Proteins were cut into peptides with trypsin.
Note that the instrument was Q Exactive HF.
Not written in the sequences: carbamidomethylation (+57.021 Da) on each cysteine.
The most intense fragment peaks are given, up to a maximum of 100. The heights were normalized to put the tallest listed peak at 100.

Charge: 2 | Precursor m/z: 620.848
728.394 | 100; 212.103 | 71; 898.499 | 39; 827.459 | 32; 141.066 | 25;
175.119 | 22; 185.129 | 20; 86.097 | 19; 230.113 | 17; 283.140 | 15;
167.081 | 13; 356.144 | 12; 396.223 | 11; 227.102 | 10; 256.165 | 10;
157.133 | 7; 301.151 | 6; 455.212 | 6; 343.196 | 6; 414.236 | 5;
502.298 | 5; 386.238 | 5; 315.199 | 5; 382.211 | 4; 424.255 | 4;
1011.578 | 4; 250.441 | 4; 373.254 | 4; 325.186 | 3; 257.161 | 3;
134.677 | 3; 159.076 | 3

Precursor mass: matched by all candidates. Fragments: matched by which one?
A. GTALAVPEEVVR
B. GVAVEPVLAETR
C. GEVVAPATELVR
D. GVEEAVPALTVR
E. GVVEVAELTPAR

GTALAVPEEVVR (A). Looking at matched b and y ions, we get 11 for A, 1 for B, 1 for C, 1 for D and 3 for E.

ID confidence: 0.99
Assigned peaks: 86.097 [L/I immonium], 141.066 [b2-18], 157.133 [int. AL-28], 159.076 [b2], 175.119 [y1], 185.129 [int. AL], 212.103 [b3-18], 227.102 [int. PE], 230.113 [b3], 256.165 [int. ALA], 257.161 [y2-17], 325.186 [b4-18], 343.196 [b4], 356.144 [int. PEE], 373.254 [y3], 386.238 [a5], 396.223 [b5-18], 414.236 [b5], 455.212 [int. VPEE], 502.298 [y4], 728.394 [y6], 827.459 [y7], 898.499 [y8], 1011.578 [y9]